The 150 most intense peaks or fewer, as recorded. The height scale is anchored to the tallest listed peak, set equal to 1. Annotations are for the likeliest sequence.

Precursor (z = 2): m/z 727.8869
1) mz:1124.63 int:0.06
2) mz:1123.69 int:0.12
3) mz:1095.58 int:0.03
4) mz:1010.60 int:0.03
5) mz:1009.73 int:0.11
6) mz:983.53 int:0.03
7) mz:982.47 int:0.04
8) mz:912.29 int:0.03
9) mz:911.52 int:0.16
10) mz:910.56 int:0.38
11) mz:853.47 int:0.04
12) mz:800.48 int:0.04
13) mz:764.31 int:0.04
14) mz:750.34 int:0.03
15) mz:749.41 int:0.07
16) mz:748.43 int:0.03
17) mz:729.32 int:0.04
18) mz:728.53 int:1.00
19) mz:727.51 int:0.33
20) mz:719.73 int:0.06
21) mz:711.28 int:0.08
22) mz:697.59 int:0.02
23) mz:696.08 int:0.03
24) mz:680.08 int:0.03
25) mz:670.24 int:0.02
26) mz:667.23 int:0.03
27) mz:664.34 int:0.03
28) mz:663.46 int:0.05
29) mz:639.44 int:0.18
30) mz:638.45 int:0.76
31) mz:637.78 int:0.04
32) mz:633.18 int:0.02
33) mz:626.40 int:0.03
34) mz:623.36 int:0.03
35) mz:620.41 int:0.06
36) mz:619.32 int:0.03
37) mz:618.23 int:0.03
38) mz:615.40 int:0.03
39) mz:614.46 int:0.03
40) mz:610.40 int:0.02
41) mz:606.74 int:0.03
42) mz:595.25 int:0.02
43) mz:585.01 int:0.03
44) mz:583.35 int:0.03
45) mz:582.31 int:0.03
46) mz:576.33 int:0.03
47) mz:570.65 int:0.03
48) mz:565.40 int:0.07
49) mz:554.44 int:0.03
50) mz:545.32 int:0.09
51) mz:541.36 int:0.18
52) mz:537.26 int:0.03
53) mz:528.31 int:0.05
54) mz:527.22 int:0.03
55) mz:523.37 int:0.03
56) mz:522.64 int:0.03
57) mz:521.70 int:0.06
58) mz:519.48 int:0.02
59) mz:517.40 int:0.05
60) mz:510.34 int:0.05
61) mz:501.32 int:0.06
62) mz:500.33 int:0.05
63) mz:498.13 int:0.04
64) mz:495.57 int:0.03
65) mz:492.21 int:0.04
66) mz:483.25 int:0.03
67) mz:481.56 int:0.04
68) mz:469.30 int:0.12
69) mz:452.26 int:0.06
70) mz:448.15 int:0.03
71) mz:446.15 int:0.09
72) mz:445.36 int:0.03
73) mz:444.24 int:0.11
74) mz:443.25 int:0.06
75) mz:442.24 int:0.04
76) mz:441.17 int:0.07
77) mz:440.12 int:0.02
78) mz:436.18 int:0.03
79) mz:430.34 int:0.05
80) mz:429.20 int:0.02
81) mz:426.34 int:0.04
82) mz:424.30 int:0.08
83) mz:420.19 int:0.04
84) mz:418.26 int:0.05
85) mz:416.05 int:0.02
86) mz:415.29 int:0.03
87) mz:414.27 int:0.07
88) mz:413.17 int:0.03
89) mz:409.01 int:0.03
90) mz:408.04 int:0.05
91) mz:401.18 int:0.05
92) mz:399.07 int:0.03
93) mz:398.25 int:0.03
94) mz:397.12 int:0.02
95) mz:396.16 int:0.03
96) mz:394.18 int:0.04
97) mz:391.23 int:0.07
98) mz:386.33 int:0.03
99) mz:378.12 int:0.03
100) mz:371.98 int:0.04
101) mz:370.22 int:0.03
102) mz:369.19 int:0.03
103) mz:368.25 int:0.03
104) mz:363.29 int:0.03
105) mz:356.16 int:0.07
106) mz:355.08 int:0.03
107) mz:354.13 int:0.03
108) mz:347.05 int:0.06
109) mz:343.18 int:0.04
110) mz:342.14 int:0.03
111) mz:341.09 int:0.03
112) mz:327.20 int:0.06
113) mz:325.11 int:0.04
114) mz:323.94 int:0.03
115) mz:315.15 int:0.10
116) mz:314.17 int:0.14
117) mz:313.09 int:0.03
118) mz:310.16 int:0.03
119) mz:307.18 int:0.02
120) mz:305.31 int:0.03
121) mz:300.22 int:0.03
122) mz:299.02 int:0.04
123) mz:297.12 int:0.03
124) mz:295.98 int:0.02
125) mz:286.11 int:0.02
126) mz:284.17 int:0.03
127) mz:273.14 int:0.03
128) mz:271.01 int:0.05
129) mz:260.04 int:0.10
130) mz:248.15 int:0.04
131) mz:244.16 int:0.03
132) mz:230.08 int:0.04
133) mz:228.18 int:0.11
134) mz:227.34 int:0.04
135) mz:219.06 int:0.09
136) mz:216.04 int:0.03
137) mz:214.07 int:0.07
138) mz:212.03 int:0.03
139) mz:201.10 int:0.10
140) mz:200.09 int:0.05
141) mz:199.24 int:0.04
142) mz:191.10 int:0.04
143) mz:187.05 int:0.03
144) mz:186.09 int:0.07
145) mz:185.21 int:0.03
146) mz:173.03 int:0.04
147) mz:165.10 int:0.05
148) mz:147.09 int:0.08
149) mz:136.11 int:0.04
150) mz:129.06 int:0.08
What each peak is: 129.06 [y1-H2O], 147.09 [y1], 191.10 [a2], 201.10 [b2-H2O], 219.06 [b2], 248.15 [y2], 314.17 [b3-H2O], 426.34 [y4-H2O], 429.20 [b4-NH3], 444.24 [y4], 445.36 [y4 M+1], 446.15 [b4], 523.37 [y5-H2O], 528.31 [b5-NH3], 541.36 [y5], 545.32 [b5], 620.41 [y6-H2O], 638.45 [y6], 639.44 [y6 M+1], 748.43 [y7-H2O], 749.41 [y7-NH3], 750.34 [y7-NH3 M+1], 853.47 [y8], 910.56 [y9], 911.52 [y9 M+1], 1009.73 [y10], 1010.60 [y10 M+1], 1123.69 [y11], 1124.63 [y11 M+1]
Best candidate: MSINVGSQPPPVTK - 99%
Monoisotopic mass: 1453.7599 Da | Intensity explained: 35% | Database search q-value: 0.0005 | Protein's organism: Ruminiclostridium cellulolyticum | Precursor neutral mass: 1453.759 Da

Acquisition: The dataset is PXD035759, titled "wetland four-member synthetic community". Sample details: organism: Ruminiclostridium cellulolyticum + Desulfovibrio vulgaris + Methanospirillum hungatei + Methanosaeta concilii; strain: H10 + Hildenborough + JF-1 + GP6; material: cells (quad-culture cell pellet); medium: modified VM medium with 10 g/L cellulose. The protease here was trypsin. Instrument: LTQ Orbitrap Elite, HCD. Fragment tolerance: 0.5 m/z.